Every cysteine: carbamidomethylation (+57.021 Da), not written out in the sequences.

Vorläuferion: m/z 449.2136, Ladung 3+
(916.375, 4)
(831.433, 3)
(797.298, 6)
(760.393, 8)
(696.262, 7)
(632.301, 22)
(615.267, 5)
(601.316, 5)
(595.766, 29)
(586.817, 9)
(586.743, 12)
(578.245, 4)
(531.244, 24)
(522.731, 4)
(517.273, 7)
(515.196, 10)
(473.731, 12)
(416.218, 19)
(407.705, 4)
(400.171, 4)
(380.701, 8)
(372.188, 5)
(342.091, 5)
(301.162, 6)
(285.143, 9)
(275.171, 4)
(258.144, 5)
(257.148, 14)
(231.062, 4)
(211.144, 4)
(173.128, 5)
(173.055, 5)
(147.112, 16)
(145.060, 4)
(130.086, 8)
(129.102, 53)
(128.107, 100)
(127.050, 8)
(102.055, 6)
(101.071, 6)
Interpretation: [+42.0106]-LEDDAKDNQQK
ID confidence: confident, 99%
Precursor mass error: +2.4 ppm
Bond coverage: 9 of 10
Source protein: Cytoplasmic dynein 1 heavy chain 1 (DYNC1H1, Q14204)
Location: 3419-3429
Protein's organism: Homo sapiens
Measured neutral mass: 1344.619 Da
Order not shown by the fragments: N8-Q9
Peak assignments: a1 at 128.107; y1-H2O at 129.102; y10(2+) at 595.766; y9(2+) at 531.244; y5 at 632.301; y7(2+) at 416.218; y1 at 147.112; a2 at 257.148; y8(2+) at 473.731; b4 at 515.196; b2 at 285.143; y6 at 760.393; y1-NH3 at 130.086; y6(2+) at 380.701; y4 at 517.273; immonium E at 102.055; immonium Q at 101.071; y5-NH3 at 615.267; y6-NH3(2+) at 372.188; y2-NH3 at 258.144; y2 at 275.171; y9-NH3(2+) at 522.731; int(DD) at 231.062; y7-NH3(2+) at 407.705; b3 at 400.171; y7 at 831.433

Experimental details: The sample originates from Homo sapiens. Peptides were generated by digestion with trypsin. Fragmentation = HCD.